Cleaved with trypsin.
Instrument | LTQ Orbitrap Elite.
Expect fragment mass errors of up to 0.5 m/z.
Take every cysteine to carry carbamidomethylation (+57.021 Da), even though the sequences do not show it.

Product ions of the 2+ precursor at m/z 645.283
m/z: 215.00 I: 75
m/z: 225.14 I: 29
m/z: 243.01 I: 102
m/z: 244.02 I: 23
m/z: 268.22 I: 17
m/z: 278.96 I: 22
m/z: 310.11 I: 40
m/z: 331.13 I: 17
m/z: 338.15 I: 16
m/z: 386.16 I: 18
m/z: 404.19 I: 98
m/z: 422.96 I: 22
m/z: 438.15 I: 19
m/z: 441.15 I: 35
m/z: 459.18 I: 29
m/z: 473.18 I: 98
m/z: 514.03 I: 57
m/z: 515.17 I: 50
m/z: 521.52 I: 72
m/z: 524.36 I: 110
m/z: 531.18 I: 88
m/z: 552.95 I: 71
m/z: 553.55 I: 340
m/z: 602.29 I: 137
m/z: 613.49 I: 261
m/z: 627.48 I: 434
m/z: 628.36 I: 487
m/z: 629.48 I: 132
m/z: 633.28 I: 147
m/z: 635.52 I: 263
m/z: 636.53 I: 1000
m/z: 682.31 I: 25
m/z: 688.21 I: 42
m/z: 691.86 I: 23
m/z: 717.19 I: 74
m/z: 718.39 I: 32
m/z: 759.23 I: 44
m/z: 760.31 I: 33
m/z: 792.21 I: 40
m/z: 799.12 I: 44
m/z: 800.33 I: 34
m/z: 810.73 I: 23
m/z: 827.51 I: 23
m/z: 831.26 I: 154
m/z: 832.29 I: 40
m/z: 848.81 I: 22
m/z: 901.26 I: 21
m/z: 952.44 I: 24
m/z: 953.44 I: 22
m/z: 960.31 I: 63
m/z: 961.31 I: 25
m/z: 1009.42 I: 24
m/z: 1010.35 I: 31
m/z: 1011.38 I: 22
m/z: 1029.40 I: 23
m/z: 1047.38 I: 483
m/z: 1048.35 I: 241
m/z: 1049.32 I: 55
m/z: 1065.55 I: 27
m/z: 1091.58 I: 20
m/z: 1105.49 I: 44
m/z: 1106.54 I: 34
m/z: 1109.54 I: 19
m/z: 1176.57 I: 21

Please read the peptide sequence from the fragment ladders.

The precursor, m/z 645.283 with charge state 2+, has neutral mass 1288.551 Da.

y series from the C-terminal end, starting value H2O + H+ (19.018):
y2 310.11: +291.09 = a gap, perhaps C(+57.02) + M, or K/Q + Y
y3 473.18: +163.07 = Y
y4 602.29: +129.11 = E
y5 717.19: +114.90 = D
y6 831.26: +114.07 = N
y7 960.31: +129.05 = E
y8 1047.38: +87.07 = S
Intact peptide (MH+) less the final y ion: 242.18 = a gap, perhaps E + L/I, or K/Q + N

From the N-terminus, the b series, with one proton (1.007) as its origin:
b2 243.01: +242.00 = a gap, perhaps E + L/I, or K/Q + N
b4 459.18: +216.17 = a gap, perhaps D + T, or E + S
b6 688.21: +229.03 = a gap, perhaps D + N, or K/Q + T

Combined: [242.00]SENDEY[291.09]. These steps give only the mass of each gap.

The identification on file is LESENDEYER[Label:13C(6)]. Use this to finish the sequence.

- LE: calculated 242.127, observed 242.00
- ER[Label:13C(6)]: calculated 291.164, observed 291.09
The peptide's calculated mass is 1288.551 Da.

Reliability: confident, 99%
Fragment ions: 310.11 (y2), 473.18 (y3), 602.29 (y4), 717.19 (y5), 831.26 (y6), 960.31 (y7), 1047.38 (y8), 524.36 (y8^2+), 243.01 (b2), 459.18 (b4), 688.21 (b6), 1029.40 (y8-18), 225.14 (b2-18), 441.15 (b4-18), 215.00 (a2), 636.53 (prec-18^2+), 718.39 (y5 13C), 832.29 (y6 13C), 961.31 (y7 13C), 1048.35 (y8 13C)